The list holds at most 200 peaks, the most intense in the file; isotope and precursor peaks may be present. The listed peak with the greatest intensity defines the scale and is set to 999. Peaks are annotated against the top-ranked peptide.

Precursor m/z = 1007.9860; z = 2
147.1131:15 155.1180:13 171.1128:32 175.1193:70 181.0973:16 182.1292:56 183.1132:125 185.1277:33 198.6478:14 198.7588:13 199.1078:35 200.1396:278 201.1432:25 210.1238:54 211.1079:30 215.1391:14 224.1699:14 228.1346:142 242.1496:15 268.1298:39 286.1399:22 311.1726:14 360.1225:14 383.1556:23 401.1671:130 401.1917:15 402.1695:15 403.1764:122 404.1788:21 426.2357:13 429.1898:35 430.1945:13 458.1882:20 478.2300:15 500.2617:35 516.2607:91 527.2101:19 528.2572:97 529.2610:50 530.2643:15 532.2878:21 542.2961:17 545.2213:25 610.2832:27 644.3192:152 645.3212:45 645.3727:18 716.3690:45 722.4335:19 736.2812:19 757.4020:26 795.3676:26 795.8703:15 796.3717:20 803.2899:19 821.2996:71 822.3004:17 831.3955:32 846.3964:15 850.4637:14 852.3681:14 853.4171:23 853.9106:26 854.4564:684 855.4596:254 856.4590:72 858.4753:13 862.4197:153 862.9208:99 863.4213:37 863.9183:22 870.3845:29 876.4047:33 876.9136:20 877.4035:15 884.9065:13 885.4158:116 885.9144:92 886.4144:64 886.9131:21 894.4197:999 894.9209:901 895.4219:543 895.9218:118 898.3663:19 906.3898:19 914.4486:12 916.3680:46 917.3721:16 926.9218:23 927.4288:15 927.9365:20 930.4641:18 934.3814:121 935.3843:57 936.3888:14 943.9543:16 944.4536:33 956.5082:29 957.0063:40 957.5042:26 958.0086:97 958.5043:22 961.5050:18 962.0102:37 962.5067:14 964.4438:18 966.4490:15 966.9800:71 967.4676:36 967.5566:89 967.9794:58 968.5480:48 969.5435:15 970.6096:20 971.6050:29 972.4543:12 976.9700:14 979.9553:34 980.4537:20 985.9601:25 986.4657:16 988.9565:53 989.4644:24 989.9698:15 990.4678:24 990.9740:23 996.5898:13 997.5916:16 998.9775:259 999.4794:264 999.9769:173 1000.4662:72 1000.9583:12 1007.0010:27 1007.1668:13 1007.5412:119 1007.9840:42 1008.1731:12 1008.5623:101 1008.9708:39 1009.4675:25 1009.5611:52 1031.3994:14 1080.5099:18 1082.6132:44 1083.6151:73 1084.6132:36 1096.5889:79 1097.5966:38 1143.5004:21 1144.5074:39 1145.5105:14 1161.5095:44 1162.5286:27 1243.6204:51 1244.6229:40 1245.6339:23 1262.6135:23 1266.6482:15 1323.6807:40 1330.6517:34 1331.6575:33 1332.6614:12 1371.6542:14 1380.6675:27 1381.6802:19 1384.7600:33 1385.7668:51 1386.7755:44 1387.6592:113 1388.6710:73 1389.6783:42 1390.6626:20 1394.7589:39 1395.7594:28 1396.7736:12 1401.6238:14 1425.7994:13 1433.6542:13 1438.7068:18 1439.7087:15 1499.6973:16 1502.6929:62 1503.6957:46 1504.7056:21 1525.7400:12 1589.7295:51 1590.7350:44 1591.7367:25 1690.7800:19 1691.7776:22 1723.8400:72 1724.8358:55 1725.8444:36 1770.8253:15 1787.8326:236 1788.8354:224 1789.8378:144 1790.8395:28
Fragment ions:
| m/z | ion |
|---|---|
| 175.1193 | y1 +R |
| 403.1764 | y2 +C[+125.0477] |
| 516.2607 | y3 +I |
| 644.3192 | y4 +Q |
| 757.4020 | y5 +I |
| 854.4564 | y6 +P |
| 1096.5889 | y8 +EL |
| 1243.6204 | y9 +M[+15.9949] |
| 1330.6517 | y10 +S |
| 1502.6929 | y12 +DG |
| 1589.7295 | y13 +S |
| 795.3676 | y13++ |
| 1690.7800 | y14 +T |
| 1787.8326 | y15 +P |
| 894.4197 | y15++ |
| 943.9543 | y16++ +V |
| 228.1346 | b2 +QV |
| 426.2357 | b4 +PT |
| 1161.5095 | b11 |
| 1371.6542 | b13 +PI |
| 1499.6973 | b14 +Q |
| 1266.6482 | y10-CH4SO |
| 1323.6807 | y11-CH4SO |
| 1438.7068 | y12-CH4SO |
| 1525.7400 | y13-CH4SO |
| 1723.8400 | y15-CH4SO |
| 862.4197 | y15-CH4SO++ |
| 885.4158 | y15-H2O++ |
| 210.1238 | b2-H2O |
| 211.1079 | b2-NH3 |
| 610.2832 | b6-H2O |
| 1031.3994 | b10-NH3 |
| 1143.5004 | b11-H2O |
| 200.1396 | a2 |
| 998.9775 | parent-H2O++ |
| 1007.9840 | parent++ |
| 171.1128 | int(PT-CO) |
| 181.0973 | int(PT-H2O) |
| 199.1078 | int(PT) |
| 242.1496 | int(IQ) |
| 268.1298 | int(PTS-H2O) |
| 286.1399 | int(PTS) |
| 401.1671 | int(PTSD) |
| 458.1882 | int(PTSDG) |
| 545.2213 | int(PTSDGS) |
| 201.1432 | a2 iso1 |
| 402.1695 | int(PTSD) iso1 |
| 404.1788 | y2 iso1 |
| 645.3212 | y4 iso1 |
| 795.8703 | y13++ iso1 |
| 796.3717 | y13++ iso2 |
| 855.4596 | y6 iso1 |
| 856.4590 | y6 iso2 |
| 862.9208 | y15-CH4SO++ iso1 |
| 863.4213 | y15-CH4SO++ iso2 |
| 863.9183 | y15-CH4SO++ iso3 |
| 885.9144 | y15-H2O++ iso1 |
| 886.4144 | y15-H2O++ iso2 |
| 886.9131 | y15-H2O++ iso3 |
| 894.9209 | y15++ iso1 |
| 895.4219 | y15++ iso2 |
| 895.9218 | y15++ iso3 |
| 944.4536 | y16++ iso1 |
| 999.4794 | parent-H2O++ iso1 |
| 999.9769 | parent-H2O++ iso2 |
| 1097.5966 | y8 iso1 |
| 1244.6229 | y9 iso1 |
| 1245.6339 | y9 iso2 |
| 1331.6575 | y10 iso1 |
| 1332.6614 | y10 iso2 |
| 1439.7087 | y12-CH4SO iso1 |
| 1503.6957 | y12 iso1 |
| 1504.7056 | y12 iso2 |
| 1590.7350 | y13 iso1 |
| 1591.7367 | y13 iso2 |
| 1691.7776 | y14 iso1 |
| 1724.8358 | y15-CH4SO iso1 |
| 1725.8444 | y15-CH4SO iso2 |
| 1788.8354 | y15 iso1 |
| 1789.8378 | y15 iso2 |
| 1790.8395 | y15 iso3 |
ID: QVPTSDGSM[+15.9949]ELPIQIC[+125.0477]R
Conf.: near certain
Chemical formula: C84H139N23O30S2 | Calculated monoisotopic mass: 2013.9500 Da | Intensity explained: 68% | Bonds covered: 14 of 16 | Protein match: GTPase-GDP dissociation stimulator vimar (vimar, A1Z6S7)

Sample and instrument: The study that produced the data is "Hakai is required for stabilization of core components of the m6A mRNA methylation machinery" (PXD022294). Taxonomy: Drosophila melanogaster. Experimental condition: strain: S2R+; material: cells; silac mix: Hakai knockdown (heavy) vs lacZ control knockdown (light), forward. The proteins underwent trypsin digestion. Instrument used: Q Exactive Plus. Fragmentation used: HCD.